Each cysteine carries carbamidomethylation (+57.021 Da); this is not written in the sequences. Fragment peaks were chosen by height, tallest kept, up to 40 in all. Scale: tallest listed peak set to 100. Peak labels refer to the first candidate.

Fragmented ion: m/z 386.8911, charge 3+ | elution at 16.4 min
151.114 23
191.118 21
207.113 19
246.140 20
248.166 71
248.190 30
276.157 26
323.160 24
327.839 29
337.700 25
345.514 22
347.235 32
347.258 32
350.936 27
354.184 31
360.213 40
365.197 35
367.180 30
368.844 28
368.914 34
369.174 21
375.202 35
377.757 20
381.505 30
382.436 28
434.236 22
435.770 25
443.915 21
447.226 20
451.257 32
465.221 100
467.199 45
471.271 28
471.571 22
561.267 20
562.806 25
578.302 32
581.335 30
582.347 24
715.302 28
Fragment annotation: {"248.190": "y2 +PK[Label:2H(4)]", "347.258": "y3 +V", "465.221": "b5", "578.302": "b6 +I", "561.267": "b6-NH3"}
Possible sequences:
1. NGHVGISFVPK[Label:2H(4)] (prob. 30%)
Observed mass: 1157.651 Da

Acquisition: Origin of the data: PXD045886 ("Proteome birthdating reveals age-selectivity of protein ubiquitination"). Derived from Homo sapiens. Sample details: treatment: vehicle (DMSO). The protease used was trypsin. Measured on Orbitrap Fusion Lumos (HCD).